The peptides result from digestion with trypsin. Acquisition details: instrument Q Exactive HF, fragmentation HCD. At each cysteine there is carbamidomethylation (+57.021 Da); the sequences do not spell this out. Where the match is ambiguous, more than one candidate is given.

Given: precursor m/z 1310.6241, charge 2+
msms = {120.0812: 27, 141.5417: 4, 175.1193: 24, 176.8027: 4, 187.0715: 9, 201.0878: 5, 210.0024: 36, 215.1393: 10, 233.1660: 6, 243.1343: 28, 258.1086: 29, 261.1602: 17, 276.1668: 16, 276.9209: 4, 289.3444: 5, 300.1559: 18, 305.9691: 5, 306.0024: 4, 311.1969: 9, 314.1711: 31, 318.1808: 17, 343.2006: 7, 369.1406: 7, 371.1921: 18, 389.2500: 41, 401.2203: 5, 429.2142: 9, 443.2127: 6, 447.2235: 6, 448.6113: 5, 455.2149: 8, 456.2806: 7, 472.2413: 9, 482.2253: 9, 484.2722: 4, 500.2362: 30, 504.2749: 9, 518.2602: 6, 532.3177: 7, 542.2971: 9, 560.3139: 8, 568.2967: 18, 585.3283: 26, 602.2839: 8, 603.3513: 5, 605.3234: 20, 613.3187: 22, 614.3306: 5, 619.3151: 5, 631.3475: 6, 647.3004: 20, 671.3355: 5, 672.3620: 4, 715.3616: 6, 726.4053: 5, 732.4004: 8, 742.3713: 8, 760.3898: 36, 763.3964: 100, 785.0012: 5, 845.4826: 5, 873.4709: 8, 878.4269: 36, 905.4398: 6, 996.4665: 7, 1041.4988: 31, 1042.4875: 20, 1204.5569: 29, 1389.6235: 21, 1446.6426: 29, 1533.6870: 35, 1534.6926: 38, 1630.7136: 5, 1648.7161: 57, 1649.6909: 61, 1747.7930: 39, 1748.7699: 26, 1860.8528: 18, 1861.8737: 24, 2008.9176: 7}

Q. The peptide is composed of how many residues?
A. Number of residues: 24.

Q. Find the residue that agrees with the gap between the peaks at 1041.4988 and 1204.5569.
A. Delta = 163.0581; match: tyrosine (Y) (residue mass 163.0633).

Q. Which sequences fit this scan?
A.
- LEAEGLFLVDSGGQYYDGTTDITR - 0.99

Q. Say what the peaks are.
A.
mz,ion
120.08,immonium F
175.12,y1
187.07,internal-EG
201.09,internal-EA
215.14,a2
233.17,internal-LF-CO
243.13,b2
258.11,internal-AEG
261.16,internal-LF
276.17,y2
300.16,internal-EGL
314.17,b3
318.18,internal-GLF
371.19,internal-AEGL
389.25,y3
443.21,b4
447.22,internal-EGLF
472.24,a5
482.23,b5-H2O
500.24,b5
504.27,y4
585.33,a6
605.32,y5
613.32,b6
742.37,b7-H2O
760.39,b7
763.40,y7
845.48,a8
873.47,b8
878.43,y8
1041.50,y9
1204.56,y10
1389.62,y12
1446.64,y13
1533.69,y14
1534.69,y14 13C
1630.71,y15-H2O
1648.72,y15
1747.79,y16
1860.85,y17

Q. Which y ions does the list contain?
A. y1, y2, y3, y4, y5, y7, y8, y9, y10, y12, y13, y14, y15, y16 and y17.

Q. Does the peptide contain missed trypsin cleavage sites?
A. No missed cleavages.

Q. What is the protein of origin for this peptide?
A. Peptidase, M24 family (CD630_22610, Q185D0), residues 387 to 410.